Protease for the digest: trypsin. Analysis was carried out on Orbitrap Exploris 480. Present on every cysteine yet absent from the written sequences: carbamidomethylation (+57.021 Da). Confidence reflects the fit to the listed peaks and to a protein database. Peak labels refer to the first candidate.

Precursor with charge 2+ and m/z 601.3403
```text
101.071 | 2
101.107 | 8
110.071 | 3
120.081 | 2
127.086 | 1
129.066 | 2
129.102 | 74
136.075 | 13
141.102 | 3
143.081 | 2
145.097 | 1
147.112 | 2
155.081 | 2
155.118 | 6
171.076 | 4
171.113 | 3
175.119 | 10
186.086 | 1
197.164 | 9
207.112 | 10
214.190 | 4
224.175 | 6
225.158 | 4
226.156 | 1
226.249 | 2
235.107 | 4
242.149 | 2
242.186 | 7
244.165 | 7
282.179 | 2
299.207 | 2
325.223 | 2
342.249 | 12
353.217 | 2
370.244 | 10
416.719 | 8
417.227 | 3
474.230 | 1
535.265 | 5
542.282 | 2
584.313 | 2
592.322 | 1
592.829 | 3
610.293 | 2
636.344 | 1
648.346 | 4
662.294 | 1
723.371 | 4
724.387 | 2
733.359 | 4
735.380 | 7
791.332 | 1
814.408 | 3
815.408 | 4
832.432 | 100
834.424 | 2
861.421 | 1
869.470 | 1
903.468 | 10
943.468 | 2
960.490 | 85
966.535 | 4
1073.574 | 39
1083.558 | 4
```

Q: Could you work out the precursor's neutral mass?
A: The calculation (m/z − 1.00728) × 2 returns 1200.666 Da.

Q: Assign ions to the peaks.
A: 175.119 is y1, 535.265 is y4, 648.346 is y5, 735.380 is y6, 832.432 is y7, 416.719 is y7²⁺, 903.468 is y8, 960.490 is y9, 1073.574 is y10, 242.186 is b2, 299.207 is b3, 370.244 is b4, 815.408 is y7-NH3, 943.468 is y9-NH3, 224.175 is b2-H2O, 225.158 is b2-NH3, 282.179 is b3-NH3, 353.217 is b4-NH3, 101.107 is a1, 214.190 is a2, 342.249 is a4, 592.829 is precursor-NH3²⁺, 101.071 is internal GA-CO, 129.066 is internal GA, 171.113 is internal LG, 242.149 is internal LGA

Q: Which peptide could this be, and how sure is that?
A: KLGAPSITCVR
Confidence: firm